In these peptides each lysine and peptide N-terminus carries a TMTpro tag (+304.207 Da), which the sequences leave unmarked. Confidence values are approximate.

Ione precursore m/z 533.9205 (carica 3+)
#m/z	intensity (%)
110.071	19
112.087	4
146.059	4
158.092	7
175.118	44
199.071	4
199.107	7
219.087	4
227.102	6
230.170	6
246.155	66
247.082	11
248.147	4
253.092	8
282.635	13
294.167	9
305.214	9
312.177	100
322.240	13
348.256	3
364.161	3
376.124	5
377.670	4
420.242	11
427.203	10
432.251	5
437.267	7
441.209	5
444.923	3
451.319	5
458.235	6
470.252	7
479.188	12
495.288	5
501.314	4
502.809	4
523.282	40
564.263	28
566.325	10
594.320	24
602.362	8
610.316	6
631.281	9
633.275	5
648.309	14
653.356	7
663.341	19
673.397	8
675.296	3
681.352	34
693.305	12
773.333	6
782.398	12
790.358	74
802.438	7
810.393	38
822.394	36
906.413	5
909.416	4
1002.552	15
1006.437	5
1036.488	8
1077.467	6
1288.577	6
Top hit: W[Dioxidation]ASEPEHDHR
Assignment confidence: fairly high
Monoisotopic mass: 1598.7398 Da | Precursor error: -0.1 ppm | Explained intensity: 66% | Bonds covered: 9 of 9 | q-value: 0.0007 | Species: Mus musculus | Neutral mass: 1598.740 Da | Order not shown by the fragments: none
Interpreted peaks: {"immonium H": 110.071, "immonium R-NH3": 112.087, "y1-NH3": 158.092, "y1": 175.118, "internal-EP-CO": 199.107, "internal-EP": 227.102, "internal-HD": 253.092, "y4++": 282.635, "y2-H2O": 294.167, "intact tag": 305.214, "y2": 312.177, "internal-PEH": 364.161, "y3": 427.203, "internal-PEHD": 479.188, "a1": 495.288, "b1": 523.282, "y4": 564.263, "a2": 566.325, "b2": 594.320, "a3": 653.356, "b3-H2O": 663.341, "y5-H2O": 675.296, "b3": 681.352, "y5": 693.305, "y6-NH3": 773.333, "a4": 782.398, "y6": 790.358, "b4": 810.393, "y8": 1006.437, "b6": 1036.488, "y9": 1077.467, "b8": 1288.577}

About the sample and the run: The sample analysed here came from Mus musculus. Proteomic atlas of aging across eight mouse tissues (aorta, brain, heart, kidney, liver, lung, gastrocnemius muscle, abdominal skin) from male mice aged 6, 15, 24 and 30 months, with 4 biological replicates per age. Whole-tissue lysates and, for five tissues, a low-soluble protein-enriched fraction were analysed with TMT16plex labelling, so each multiplexed run combines all ages. Experimental condition: strain: C57BL/6J; genotype: wild type; mixed in run: ages 6, 15, 24 and 30 months. Protease for the digest: trypsin. Instrument used: Orbitrap Fusion Lumos.